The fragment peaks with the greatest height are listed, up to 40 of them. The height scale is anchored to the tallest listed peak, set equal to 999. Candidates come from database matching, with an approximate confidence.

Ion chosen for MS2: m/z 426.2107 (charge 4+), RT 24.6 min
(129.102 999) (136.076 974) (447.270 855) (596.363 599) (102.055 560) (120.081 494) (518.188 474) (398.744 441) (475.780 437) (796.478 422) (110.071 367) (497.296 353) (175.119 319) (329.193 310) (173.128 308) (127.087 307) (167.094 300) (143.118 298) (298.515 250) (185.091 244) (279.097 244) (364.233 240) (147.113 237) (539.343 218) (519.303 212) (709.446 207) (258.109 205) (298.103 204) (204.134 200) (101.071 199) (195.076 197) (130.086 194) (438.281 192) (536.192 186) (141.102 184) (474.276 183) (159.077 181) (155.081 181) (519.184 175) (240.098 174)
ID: QEYDESGPSIVH(+57.02)RK
ID confidence: 75%
Observed mass: 1700.814 Da
Annotated peaks: y1 at 147.113, y3 at 497.296, y4 at 596.363, y5 at 709.446, y6 at 796.478, y6^2 at 398.744, y7^2 at 447.270, y7^3 at 298.515, y8^2 at 475.780, b2 at 258.109, y1-H2O at 129.102, y1-NH3 at 130.086, b2-H2O at 240.098, b4-H2O at 518.188, a1 at 101.071, int(GP-CO) at 127.087, int(GP) at 155.081, int(PS) at 185.091, int(YD) at 279.097, E immonium at 102.055, H immonium at 110.071, Y immonium at 136.076

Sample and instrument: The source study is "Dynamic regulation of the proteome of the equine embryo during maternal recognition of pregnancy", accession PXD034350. The sample was sourced from Equus caballus. The digestion used trypsin. MS instrument: Q Exactive HF | fragmentation: HCD.